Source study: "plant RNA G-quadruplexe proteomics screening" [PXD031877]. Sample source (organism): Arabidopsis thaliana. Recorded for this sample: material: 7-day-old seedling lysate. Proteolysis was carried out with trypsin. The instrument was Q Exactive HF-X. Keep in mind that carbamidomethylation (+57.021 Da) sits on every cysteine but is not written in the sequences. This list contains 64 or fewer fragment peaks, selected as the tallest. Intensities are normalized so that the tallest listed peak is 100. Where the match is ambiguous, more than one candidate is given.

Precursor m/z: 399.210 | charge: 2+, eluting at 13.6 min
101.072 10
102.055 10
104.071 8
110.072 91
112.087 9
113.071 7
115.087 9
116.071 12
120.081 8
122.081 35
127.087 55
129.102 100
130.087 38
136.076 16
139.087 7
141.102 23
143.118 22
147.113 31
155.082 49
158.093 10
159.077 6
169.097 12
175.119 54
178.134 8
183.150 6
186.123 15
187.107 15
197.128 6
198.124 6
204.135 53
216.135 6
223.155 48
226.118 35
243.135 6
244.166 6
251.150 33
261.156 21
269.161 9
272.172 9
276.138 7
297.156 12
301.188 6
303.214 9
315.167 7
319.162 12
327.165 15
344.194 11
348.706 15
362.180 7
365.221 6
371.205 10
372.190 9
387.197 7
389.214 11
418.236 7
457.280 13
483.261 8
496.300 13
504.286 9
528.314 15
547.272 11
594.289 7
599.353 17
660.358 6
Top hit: HIQ[Deamidated]VDGK
Confidence in the match: secure, 99%
Modifications: deamidation on Q3 | Formula: C34H56N10O12 | Intensity explained: 41% | Backbone bonds with an ion: 6 of 6 | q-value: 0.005 | Precursor neutral mass: 796.405 Da | Stretches of unproven order: none
Peaks accounted for:
110.07  Imm-H
129.10  y1-H2O
130.09  y1-NH3
147.11  y1
186.12  y2-H2O
187.11  y2-NH3
204.14  y2
223.16  a2
251.15  b2
319.16  y3
362.18  b3-H2O
418.24  y4
547.27  y5
594.29  b5
660.36  y6